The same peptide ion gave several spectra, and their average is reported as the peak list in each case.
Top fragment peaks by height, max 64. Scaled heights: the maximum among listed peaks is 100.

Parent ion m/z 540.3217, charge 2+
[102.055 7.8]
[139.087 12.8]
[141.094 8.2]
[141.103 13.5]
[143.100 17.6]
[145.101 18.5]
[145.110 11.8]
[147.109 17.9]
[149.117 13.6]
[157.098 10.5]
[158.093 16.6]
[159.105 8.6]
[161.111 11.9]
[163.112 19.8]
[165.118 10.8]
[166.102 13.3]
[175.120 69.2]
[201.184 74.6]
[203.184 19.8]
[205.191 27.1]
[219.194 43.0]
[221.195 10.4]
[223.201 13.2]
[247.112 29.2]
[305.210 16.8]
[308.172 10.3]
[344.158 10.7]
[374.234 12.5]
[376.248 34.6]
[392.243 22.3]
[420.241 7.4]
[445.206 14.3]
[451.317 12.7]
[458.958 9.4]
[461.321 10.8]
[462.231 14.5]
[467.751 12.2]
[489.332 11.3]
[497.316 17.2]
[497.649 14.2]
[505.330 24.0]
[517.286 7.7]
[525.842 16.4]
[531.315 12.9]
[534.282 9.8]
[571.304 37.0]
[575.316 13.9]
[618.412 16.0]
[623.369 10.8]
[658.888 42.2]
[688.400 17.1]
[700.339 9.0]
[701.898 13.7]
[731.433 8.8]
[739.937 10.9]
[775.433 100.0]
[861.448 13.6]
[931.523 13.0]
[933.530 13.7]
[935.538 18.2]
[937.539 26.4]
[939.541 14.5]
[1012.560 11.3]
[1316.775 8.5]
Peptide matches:
1. [iTRAQ8plex]-SLITGER (prob. 99%)
PTMs: an iTRAQ 8-plex tag on the N-terminus; Formula: C39[13C]7H82N13[15N]O15; Matched intensity: 21%; Cleavages seen: 4 of 6; Source protein: Respiratory nitrate reductase 1 beta chain (narH, P11349); Residues: 128-134; Species: Escherichia coli; Order taken from the database: T4-E6
Identified fragments: 102.055 [immonium E] | 158.093 [y1-NH3+] | 175.120 [y1+] | 305.210 [intact tag] | 344.158 [y3-NH3+] | 392.243 [b1+] | 445.206 [y4-NH3+] | 462.231 [y4+] | 505.330 [b2+] | 531.315 [p-H2O++] | 575.316 [y5+] | 618.412 [b3+] | 688.400 [y6+]

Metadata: Organism of origin: Escherichia coli. The method of fragmentation was HCD.